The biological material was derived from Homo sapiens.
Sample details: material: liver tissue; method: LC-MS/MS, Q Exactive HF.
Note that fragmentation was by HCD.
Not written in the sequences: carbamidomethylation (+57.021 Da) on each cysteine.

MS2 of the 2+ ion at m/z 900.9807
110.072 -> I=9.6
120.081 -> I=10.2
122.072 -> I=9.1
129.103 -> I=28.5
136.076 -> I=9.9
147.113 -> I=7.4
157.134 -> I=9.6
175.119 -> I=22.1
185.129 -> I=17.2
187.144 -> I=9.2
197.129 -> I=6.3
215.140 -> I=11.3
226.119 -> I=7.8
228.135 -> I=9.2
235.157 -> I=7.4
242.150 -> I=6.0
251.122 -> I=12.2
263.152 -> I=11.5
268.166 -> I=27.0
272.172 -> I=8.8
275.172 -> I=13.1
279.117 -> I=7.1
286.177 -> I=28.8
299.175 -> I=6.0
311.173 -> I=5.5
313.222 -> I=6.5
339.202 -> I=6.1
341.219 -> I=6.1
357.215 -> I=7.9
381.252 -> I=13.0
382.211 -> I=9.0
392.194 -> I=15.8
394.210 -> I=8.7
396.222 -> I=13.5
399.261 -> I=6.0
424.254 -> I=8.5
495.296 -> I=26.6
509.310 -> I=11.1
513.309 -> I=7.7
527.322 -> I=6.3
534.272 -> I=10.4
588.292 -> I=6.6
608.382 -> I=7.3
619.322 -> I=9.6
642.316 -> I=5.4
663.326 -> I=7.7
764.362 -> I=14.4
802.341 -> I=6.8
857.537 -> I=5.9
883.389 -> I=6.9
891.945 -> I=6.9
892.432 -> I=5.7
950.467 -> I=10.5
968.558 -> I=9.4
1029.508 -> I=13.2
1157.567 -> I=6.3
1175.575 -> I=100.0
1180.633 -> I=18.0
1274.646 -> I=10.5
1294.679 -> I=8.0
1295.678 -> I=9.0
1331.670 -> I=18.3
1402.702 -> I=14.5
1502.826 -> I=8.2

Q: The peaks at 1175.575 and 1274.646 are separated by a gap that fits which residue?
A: The residue mass of valine (V) is 99.068, which matches the gap of 99.071.

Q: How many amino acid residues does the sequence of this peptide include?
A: 17 residues.

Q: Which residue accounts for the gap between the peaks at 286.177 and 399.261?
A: The distance between the peaks is 113.084, which fits the residue mass of leucine or isoleucine (L/I), 113.084.

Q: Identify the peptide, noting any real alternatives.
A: AITIAGVPQSVTECVKQ
Posterior probability: 99%

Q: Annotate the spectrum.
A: {"157.134": "a2", "185.129": "b2", "187.144": "internal IT-CO", "197.129": "internal VP", "215.140": "internal IT", "226.119": "internal PQ", "228.135": "internal AGV", "242.150": "internal IAG", "268.166": "b3-H2O", "275.172": "y2", "286.177": "b3", "341.219": "internal IAGV", "357.215": "y3-NH3", "381.252": "b4-H2O", "382.211": "internal GVPQ", "399.261": "b4", "509.310": "b6-H2O", "527.322": "b6", "534.272": "y4", "588.292": "y10 2+", "608.382": "b7-H2O", "642.316": "internal PQSVTE", "764.362": "y6", "950.467": "y8", "1157.567": "y10-H2O", "1175.575": "y10", "1274.646": "y11", "1331.670": "y12", "1402.702": "y13"}

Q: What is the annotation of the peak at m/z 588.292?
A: m/z 588.292 is due to y10 2+, that is, the last 10 residues (PQSVTECVKQ), charge 2+.

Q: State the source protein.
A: Poly(rC)-binding protein 1 (PCBP1, Q15365), residues 145 to 161.

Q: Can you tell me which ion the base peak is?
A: The signal at m/z 1175.575 is annotated y10: the last 10 residues (PQSVTECVKQ), charge 1+.

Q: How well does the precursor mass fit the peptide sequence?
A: The computed m/z is 900.9798; the error is therefore +1.0 ppm.